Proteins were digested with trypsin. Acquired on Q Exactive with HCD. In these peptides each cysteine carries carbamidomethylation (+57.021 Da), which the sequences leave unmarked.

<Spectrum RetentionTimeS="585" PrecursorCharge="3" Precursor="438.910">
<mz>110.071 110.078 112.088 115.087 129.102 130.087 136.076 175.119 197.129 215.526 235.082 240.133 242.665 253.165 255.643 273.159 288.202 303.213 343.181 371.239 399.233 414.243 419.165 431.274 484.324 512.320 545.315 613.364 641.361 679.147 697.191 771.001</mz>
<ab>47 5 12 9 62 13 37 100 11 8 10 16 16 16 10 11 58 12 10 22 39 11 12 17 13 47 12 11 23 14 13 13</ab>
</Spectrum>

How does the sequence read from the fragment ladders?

The precursor has m/z 438.910 and charge 3+, which gives a neutral mass of 1313.708 Da.

From the C-terminus, the y series, with water plus one proton (19.018) as its origin:
y1 175.119: +156.101 = R
y2 303.213: +128.094 = K
y3 431.274: +128.061 = Q
y4 545.315: +114.041 = N
Difference between MH+ and the last y ion: 769.40 = a stretch that the mass alone does not identify

Here is the b series, read from the N-terminus and starting from a proton (1.007):
b? 399.233: +398.226 = a stretch that the mass alone does not identify
b? 512.320: +113.087 = L/I
b? 641.361: +129.041 = E

Between the cleavages of b 641.361 and y 545.315, by the precursor mass: 129.05 = E

Partial sequence: <398.226>LEENQKR. Each L may be isoleucine.

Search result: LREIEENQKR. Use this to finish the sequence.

398.226: LRE, 398.228 by calculation
Total: 1313.705 Da calculated, 1313.708 Da from the precursor.

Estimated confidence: 99%
Matched peaks: 175.119 -> y1 | 303.213 -> y2 | 431.274 -> y3 | 545.315 -> y4 | 273.159 -> y4²⁺ | 399.233 -> b3 | 512.320 -> b4 | 641.361 -> b5 | 414.243 -> y3-NH3 | 253.165 -> b2-NH3 | 371.239 -> a3 | 484.324 -> a4 | 613.364 -> a5 | 112.088 -> imm(R-NH3)